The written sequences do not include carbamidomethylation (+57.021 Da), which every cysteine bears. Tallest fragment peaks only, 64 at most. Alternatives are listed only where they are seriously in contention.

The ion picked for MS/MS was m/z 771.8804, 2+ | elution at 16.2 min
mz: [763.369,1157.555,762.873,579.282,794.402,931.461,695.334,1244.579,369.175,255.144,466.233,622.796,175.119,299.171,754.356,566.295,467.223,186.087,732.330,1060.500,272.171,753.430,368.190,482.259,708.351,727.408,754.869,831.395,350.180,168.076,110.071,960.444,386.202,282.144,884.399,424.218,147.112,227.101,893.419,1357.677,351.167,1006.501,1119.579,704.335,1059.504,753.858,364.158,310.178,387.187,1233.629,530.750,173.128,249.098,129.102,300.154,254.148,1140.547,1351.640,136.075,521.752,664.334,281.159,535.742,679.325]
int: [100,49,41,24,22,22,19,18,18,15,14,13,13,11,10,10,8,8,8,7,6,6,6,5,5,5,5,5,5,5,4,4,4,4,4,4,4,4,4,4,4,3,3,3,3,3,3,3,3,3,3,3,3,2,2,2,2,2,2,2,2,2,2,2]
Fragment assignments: 175.12 y1, 467.22 y3, 566.30 y4, 695.33 y5, 794.40 y6, 931.46 y7, 466.23 y7²⁺, 1060.50 y8, 530.75 y8²⁺, 1157.56 y9, 579.28 y9²⁺, 1244.58 y10, 622.80 y10²⁺, 1357.68 y11, 186.09 b2, 299.17 b3, 386.20 b4, 521.75 y8-H2O²⁺, 168.08 b2-H2O, 281.16 b3-H2O, 282.14 b3-NH3, 368.19 b4-H2O, 369.18 b4-NH3, 732.33 b7-NH3, 831.40 b8-NH3, 960.44 b9-NH3, 1059.50 b10-NH3, 762.87 prec-H2O²⁺, 763.37 prec-NH3²⁺, 227.10 int(PE), 364.16 int(PEH), 110.07 immonium H, 136.08 immonium Y
Match: QGLSPEHVEVYER
P(correct): 99%
Could also be: nothing close
Mods: none | Error: -0.8 ppm | Cleavages seen: 10 of 12 | Protein match: Protamine-2 (PRM2, P04554) | Taxon: Homo sapiens | Order not fixed by the main ion series: Q1-G2, Y11-E12

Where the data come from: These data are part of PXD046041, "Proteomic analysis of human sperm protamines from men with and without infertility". The sample material stems from Homo sapiens. Hypotonic sperm lysis, reduction/alkylation, HCl acid extraction and TCA precipitation of protamines; SDS-PAGE protamine 1/2 bands digested with trypsin, chymotrypsin or elastase; nanoLC C18 30 min gradient, Orbitrap Fusion Lumos data-dependent MS/MS. The sample: material: sperm; extract: acid-extracted protamines, gel bands of protamine 1 and 2. The proteins were cleaved with trypsin. Instrument | Orbitrap Fusion Lumos.